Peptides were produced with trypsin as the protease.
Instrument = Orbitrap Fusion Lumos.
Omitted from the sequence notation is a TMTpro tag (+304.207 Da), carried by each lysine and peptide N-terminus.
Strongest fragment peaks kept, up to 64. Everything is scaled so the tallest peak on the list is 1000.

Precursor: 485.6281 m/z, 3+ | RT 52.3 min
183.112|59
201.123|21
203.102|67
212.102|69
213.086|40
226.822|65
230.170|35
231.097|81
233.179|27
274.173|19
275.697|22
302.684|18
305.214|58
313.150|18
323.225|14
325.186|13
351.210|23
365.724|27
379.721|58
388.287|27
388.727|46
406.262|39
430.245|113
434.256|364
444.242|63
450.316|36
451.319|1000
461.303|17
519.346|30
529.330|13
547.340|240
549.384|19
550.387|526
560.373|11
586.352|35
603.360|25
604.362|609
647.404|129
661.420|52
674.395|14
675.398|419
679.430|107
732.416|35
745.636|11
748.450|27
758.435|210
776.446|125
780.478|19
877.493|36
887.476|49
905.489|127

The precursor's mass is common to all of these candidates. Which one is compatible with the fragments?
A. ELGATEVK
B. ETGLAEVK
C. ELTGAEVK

Choice A, ELGATEVK. b and y ion matches: 11 for A, 7 for B and 8 for C.

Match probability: 0.99
Fragment matches: 203.102: int TE-CO, 213.086: int TE-H2O, 231.097: int TE, 275.697: y2²⁺, 305.214: tag ion, 406.262: a1, 434.256: b1, 451.319: y1, 519.346: a2, 529.330: b2-H2O, 547.340: b2, 550.387: y2, 586.352: b3-H2O, 604.362: b3, 647.404: a4, 661.420: y3-H2O, 675.398: b4, 679.430: y3, 748.450: a5, 758.435: b5-H2O, 776.446: b5, 780.478: y4, 877.493: a6, 887.476: b6-H2O, 905.489: b6